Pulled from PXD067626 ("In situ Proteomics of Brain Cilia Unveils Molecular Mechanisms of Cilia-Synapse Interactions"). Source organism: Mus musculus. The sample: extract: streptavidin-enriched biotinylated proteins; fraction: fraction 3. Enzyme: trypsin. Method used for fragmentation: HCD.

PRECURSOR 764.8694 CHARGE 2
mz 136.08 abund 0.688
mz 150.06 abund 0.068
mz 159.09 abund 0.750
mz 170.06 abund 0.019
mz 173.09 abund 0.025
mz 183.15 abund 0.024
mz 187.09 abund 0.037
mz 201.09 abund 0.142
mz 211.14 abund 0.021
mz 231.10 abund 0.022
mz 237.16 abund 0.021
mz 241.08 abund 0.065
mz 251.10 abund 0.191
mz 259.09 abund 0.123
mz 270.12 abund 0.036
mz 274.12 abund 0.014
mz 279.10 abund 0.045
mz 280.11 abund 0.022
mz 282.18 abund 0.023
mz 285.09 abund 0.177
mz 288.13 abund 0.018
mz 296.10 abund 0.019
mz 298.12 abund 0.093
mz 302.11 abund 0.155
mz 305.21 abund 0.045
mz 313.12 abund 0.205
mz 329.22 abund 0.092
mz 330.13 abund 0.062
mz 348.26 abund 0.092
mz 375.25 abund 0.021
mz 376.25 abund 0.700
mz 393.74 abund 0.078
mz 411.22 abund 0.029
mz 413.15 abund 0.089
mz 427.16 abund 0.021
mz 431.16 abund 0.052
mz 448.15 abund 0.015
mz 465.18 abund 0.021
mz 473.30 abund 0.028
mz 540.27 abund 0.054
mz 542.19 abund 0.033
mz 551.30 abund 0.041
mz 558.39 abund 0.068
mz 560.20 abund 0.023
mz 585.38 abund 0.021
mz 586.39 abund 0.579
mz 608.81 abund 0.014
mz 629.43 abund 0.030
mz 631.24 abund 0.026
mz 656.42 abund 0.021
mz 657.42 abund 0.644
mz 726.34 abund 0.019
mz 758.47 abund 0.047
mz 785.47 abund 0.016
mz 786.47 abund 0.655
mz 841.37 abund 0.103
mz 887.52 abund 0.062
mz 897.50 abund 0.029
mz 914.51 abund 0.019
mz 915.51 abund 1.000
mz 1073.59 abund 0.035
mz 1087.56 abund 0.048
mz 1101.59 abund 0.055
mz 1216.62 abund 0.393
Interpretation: [TMTpro]-APLAEEWDYM
ID confidence: near certain, 99%
Mass error: +0.1 ppm | Intensity explained: 88% | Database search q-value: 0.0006 | Protein match: Amine oxidase [flavin-containing] B (Maob, Q8BW75) | Protein positions: 137-146 | Organism: Mus musculus | Precursor neutral mass: 1527.724 Da | Cleavage: one end was not made by the enzyme | Residues whose order the peaks leave open: none
Annotated peaks: b6 (915.51), imm. W (159.09), b1 (376.25), imm. Y (136.08), b5 (786.47), b4 (657.42), b3 (586.39), b8 (1216.62), y2 (313.12), internal DY-CO (251.10), internal WD (302.11), internal AE (201.09), internal EE (259.09), a1 (348.26), internal EWD-H2O (413.15), y1 (150.06), a3 (558.39), internal EE-H2O (241.08), internal AEE (330.13), a6 (887.52), b7 (1101.59), internal PLAEE (540.27), internal EWD (431.16), a5 (758.47), internal DY (279.10), whole tag (305.21), a7 (1073.59), a4 (629.43), b6-H2O (897.50), internal PLAE (411.22), b2 (473.30), internal AE-CO (173.09), internal PL-CO (183.15), internal EEWD (560.20), internal PLA (282.18), internal EE-CO (231.10), internal PL (211.14), internal WDY (465.18), internal PLAEEW (726.34), internal WD-CO (274.12)